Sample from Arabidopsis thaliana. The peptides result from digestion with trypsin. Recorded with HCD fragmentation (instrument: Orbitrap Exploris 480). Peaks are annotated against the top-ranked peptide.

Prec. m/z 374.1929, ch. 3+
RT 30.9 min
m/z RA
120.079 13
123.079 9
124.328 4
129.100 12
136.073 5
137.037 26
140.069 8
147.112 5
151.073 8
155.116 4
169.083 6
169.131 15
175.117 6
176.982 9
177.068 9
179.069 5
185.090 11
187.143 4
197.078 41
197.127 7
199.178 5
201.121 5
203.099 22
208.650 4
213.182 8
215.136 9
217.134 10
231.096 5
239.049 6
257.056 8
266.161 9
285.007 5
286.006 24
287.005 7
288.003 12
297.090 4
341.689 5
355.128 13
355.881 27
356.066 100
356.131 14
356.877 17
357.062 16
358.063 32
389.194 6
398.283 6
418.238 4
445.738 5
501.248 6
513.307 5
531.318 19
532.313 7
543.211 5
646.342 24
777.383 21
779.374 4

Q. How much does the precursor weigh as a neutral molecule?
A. The m/z less the proton mass (1.00728), all multiplied by 3, is 1119.557 Da.

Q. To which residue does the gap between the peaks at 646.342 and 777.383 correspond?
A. The gap equals 131.041 and corresponds to methionine (M), which has a residue mass of 131.040.

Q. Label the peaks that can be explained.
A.
418.238	y3
531.318	y4
266.161	y4++
646.342	y5
777.383	y6
389.194	y6++
445.738	y7++
231.096	b2
513.307	y4-H2O
501.248	y8-H2O++
203.099	a2

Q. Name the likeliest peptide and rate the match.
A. TELMDLRKD [near certain, 99%]

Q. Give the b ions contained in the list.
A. b2.

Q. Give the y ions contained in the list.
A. y3, y4, y5, y6 and y7.